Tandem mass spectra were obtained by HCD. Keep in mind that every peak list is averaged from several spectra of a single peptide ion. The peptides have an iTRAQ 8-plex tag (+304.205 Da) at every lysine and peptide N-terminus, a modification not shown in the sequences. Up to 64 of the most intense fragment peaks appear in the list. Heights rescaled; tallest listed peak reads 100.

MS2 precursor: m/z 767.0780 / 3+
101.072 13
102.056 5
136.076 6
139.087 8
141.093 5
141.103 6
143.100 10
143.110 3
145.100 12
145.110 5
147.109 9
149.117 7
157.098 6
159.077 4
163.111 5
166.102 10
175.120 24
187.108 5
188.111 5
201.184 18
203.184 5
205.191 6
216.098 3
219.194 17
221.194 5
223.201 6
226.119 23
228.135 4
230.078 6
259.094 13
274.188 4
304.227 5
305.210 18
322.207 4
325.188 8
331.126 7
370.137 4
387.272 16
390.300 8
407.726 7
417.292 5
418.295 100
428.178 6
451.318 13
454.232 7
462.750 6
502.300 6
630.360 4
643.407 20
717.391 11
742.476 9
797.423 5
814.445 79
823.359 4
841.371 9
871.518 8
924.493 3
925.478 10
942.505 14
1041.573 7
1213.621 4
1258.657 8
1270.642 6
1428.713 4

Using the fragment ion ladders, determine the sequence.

With m/z 767.0780 and charge 3+, the precursor has a neutral mass of 2298.212 Da.

y-ion ladder, read starting at the C-terminus, from H2O plus a proton (19.018):
y1 175.120: +156.102 = R
y2 274.188: +99.068 = V
y3 387.272: +113.084 = L/I
y4 502.300: +115.028 = D
y5 630.360: +128.060 = Q
y6 717.391: +87.031 = S
y7 814.445: +97.054 = P
y8 942.505: +128.060 = Q
y9 1041.573: +99.068 = V
y11 1213.621: +172.048 = tentatively D + G, order unknown
y12 1270.642: +57.021 = G
y14 1428.713: +158.071 = tentatively A + S, or G + T, order unknown
From the last y ion to the intact peptide (MH+): 870.51 = a gap that this step does not resolve

b series, N-terminal end first, starting from the mass of a proton (1.007):
b1 418.295: +417.288 = L/I with the terminal +304.21
b3 643.407: +225.112 = tentatively P + Q, order unknown
b4 742.476: +99.069 = V
b5 871.518: +129.042 = E
b? 1258.657: +387.139 = a gap that this step does not resolve

The steps fix L<225.112>VE<158.071>G<172.048>VQPSQDLVR, where a mass stands for residues that they leave open. Read L as L or I.

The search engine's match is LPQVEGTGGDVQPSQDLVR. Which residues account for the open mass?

Gap 225.112 -> PQ (225.111)
Gap 158.071 -> GT (158.069)
Gap 172.048 -> GD (172.048)
Its calculated mass is 2298.212 Da, and the precursor gives 2298.212.

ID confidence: very high
Assignments:
* 175.12 = y1
* 274.19 = y2
* 387.27 = y3
* 502.30 = y4
* 630.36 = y5
* 717.39 = y6
* 814.45 = y7
* 407.73 = y7²⁺
* 942.51 = y8
* 1041.57 = y9
* 1213.62 = y11
* 1270.64 = y12
* 1428.71 = y14
* 418.30 = b1
* 643.41 = b3
* 742.48 = b4
* 871.52 = b5
* 1258.66 = b10
* 797.42 = y7-NH3
* 924.49 = y8-H2O
* 925.48 = y8-NH3
* 462.75 = y8-H2O²⁺
* 390.30 = a1
* 159.08 = GT internal
* 216.10 = SQ internal
* 226.12 = PQ internal
* 228.14 = QV internal
* 230.08 = GGD internal
* 325.19 = PQV internal
* 331.13 = SQD internal
* 428.18 = PSQD internal
* 454.23 = PQVE internal
* 101.07 = imm. Q
* 102.06 = imm. E
* 305.21 = cleaved tag